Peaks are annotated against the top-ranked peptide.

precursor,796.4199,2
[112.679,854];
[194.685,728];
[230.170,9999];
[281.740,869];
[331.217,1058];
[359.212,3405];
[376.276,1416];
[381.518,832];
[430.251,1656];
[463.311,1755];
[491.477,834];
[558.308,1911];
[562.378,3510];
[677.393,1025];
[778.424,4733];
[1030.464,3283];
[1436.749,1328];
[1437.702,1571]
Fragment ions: y1 at 376.276, y2 at 463.311, y3 at 562.378, b1 at 359.212, b2 at 430.251, b3 at 558.308, b7 at 1030.464, a1 at 331.217, cleaved tag at 230.170
Candidate: (+229.16)-EAQQNDDVSK(+229.16) (99%)
Bond coverage: 6 of 9
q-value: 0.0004
Protein: Serine/threonine-protein phosphatase 4 regulatory subunit 3A (PPP4R3A, Q6IN85)
Species: Homo sapiens
Observed mass: 1590.825 Da
Residues whose order the peaks leave open: Q4-D7

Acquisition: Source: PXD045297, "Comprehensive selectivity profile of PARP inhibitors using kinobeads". Organism: Homo sapiens. Recorded for this sample: material: lysate mix of HEK293, K-562, HepG2 cells and placenta; method: kinobeads pull-down, TMT labelled. The proteins underwent trypsin digestion.